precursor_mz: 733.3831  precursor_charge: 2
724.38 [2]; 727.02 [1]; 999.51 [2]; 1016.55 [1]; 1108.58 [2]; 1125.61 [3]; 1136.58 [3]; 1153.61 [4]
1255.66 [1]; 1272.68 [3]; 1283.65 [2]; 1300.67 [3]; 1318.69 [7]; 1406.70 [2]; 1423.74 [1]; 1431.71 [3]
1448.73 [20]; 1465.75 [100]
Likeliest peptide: RPRLNQHNHFF 90%
Molecular formula: C66H96N24O15
Bond coverage: 3 of 10
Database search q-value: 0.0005
Protein match: E3 ubiquitin-protein ligase AMFR (AMFR, Q9UKV5)
Species: Homo sapiens
Order taken from the database: R1-N8
Peaks accounted for: 1016.55 -> b8, 1153.61 -> b9, 1300.67 -> b10, 999.51 -> b8-NH3, 1136.58 -> b9-NH3, 1283.65 -> b10-NH3, 1125.61 -> a9, 1272.68 -> a10, 724.38 -> precursor-H2O(2+), 1465.75 -> precursor

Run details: The sample derives from Homo sapiens. Sample details: strain: C1R.B*07:02; material: B-lymphoblastoid cells; genotype: transfected with HLA-B*07:02; treatment: uninfected; extract: HLA class I peptides immunopurified with W6/32 antibody; fraction: pool 7. The peptides were not produced by a protease digestion step. The measurements were made on Q Exactive.